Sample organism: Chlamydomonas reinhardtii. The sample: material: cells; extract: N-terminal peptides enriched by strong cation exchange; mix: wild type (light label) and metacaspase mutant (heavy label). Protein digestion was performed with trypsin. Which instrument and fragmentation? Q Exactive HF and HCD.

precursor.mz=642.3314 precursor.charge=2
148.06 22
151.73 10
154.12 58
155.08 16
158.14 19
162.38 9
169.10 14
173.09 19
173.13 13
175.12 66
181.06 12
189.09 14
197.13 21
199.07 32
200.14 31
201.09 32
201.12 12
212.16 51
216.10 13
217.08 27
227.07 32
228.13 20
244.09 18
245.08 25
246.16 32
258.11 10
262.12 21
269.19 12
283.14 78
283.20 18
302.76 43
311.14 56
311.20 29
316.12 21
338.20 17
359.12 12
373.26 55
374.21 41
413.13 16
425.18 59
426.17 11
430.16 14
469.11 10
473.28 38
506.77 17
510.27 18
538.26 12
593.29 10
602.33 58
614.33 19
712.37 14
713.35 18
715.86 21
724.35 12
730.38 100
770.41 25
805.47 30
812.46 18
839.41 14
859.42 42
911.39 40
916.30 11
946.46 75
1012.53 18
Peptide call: [Gln->pyro-Glu]-QLLSEQEVQAR
Assignment confidence: 99%
Formula: C54H90N16O20 | Precursor error: -2.7 ppm | Intensity explained: 30% | Backbone bonds with an ion: 8 of 10 | Protein's organism: Chlamydomonas reinhardtii | Measured neutral mass: 1282.648 Da | Residues whose order the peaks leave open: Q1-L3
Matched peaks:
y1	175.12
y2	246.16
y3	374.21
y4	473.28
y5	602.33
y6	730.38
y7	859.42
y8	946.46
b3	338.20
y6-H2O	712.37
y6-NH3	713.35
a2	197.13